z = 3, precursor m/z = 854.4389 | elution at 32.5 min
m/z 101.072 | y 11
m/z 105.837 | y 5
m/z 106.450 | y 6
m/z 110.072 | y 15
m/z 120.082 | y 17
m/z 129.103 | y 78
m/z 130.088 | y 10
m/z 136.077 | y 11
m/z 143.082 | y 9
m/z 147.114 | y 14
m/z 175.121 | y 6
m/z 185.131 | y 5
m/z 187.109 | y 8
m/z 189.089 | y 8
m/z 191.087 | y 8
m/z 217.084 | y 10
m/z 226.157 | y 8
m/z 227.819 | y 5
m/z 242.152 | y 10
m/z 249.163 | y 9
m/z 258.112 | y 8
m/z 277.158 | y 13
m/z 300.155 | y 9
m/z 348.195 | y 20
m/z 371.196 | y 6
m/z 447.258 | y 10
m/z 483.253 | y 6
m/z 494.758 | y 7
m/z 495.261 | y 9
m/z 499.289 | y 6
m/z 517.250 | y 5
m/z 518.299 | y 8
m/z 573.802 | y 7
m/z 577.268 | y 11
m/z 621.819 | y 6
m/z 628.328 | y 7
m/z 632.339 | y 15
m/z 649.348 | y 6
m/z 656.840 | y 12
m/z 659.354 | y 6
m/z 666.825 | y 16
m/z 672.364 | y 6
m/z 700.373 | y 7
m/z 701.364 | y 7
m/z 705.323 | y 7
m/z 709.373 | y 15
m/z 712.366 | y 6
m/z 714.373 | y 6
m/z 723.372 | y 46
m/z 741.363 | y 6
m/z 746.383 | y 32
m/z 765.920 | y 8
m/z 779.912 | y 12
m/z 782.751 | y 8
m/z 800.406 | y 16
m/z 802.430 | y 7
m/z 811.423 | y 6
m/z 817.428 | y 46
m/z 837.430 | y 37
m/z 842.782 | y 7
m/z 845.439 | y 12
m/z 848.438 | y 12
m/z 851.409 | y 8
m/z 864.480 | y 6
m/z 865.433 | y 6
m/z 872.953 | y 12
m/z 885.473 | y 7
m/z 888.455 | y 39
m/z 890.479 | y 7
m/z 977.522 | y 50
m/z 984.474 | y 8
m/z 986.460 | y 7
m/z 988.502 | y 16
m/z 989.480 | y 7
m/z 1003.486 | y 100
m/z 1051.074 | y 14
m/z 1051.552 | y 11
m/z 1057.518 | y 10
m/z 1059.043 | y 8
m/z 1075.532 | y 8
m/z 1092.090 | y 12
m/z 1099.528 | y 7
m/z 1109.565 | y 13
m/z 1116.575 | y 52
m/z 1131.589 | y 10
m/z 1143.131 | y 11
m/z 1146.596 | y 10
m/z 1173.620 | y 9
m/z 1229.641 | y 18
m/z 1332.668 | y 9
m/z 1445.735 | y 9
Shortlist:
1) SEKTMQEKLAGELLDAANNAGGSVK (0.99)
Chemical formula: C106H181N31O40S | Monoisotopic mass: 2560.2803 Da | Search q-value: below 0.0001 | Observed mass: 2560.295 Da | Stretches of unproven order: S1-E2, K3-M5, G11-E12, G21-V24
Assignments:
ion	m/z
imm(Q)	101.072
y1-H2O	129.103
y1-NH3	130.088
internal AA	143.082
y1	147.114
internal LA	185.131
y4-NH3++	187.109
a2	189.089
b2	217.084
internal LAG	242.152
internal QE	258.112
internal GEL	300.155
internal LAGE	371.196
y5	447.258
internal QEKL	499.289
internal MQEK	517.250
y6	518.299
b10++	573.802
b5	577.268
y7	632.339
b12++	666.825
b6	705.323
b13-H2O++	714.373
b13++	723.372
y8	746.383
b14++	779.912
y17++	800.406
y9	817.428
b15++	837.430
parent-H2O+++	848.438
y18++	864.480
b16++	872.953
y10	888.455
y11-NH3	986.460
y11	1003.486
b9-H2O	1057.518
b9	1075.532
y12-NH3	1099.528
y12	1116.575
b10	1146.596
y13	1229.641
b12	1332.668
b13	1445.735

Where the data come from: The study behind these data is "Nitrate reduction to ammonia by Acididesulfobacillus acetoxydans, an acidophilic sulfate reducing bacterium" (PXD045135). The origin of the sample is Acididesulfobacillus acetoxydans. The sample: strain: DSM 29876; material: cells; medium: anoxic basal medium with glycerol and yeast extract; time: mid-exponential phase; treatment: nitrate as electron acceptor (20 mM nitrate). Cleavage enzyme: trypsin. The instrument in this experiment was Orbitrap Exploris 480; ions were fragmented by HCD.